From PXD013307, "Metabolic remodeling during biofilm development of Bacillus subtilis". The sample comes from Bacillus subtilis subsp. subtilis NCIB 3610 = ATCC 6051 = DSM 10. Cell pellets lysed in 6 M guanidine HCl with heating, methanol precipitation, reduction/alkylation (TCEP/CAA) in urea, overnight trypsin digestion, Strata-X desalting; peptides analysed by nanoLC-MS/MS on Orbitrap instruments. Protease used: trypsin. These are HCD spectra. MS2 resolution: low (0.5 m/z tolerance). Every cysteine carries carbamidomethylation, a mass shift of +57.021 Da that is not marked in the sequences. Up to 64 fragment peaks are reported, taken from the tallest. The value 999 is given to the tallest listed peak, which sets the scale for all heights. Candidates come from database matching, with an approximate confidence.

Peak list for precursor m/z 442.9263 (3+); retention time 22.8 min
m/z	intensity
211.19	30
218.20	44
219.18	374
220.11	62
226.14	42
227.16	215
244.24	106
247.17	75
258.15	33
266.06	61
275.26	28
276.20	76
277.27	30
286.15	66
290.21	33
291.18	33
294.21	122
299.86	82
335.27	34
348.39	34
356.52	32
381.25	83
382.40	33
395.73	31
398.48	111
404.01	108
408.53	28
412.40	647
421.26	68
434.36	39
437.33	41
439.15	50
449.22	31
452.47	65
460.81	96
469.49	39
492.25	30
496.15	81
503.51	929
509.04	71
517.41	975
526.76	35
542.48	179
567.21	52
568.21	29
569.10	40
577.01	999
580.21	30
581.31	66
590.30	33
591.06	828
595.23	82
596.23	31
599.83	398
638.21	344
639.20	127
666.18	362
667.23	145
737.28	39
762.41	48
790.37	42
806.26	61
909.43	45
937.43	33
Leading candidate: SRPTRPQPLFK
Match confidence: 99%
Modifications: none
Theoretical neutral mass: 1325.7568 Da
Error: +0.2 ppm
Matched intensity: 37%
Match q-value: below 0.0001
Residues the ladder does not order: S1-R2, P3-R5
Ions assigned: [(294.21, "y2"), (542.48, "y9^2"), (244.24, "b2"), (299.86, "b5^2"), (348.39, "b6^2"), (412.40, "b7^2"), (460.81, "b8^2"), (517.41, "b9^2"), (591.06, "b10^2"), (276.20, "y2-18"), (226.14, "b2-18"), (227.16, "b2-17")]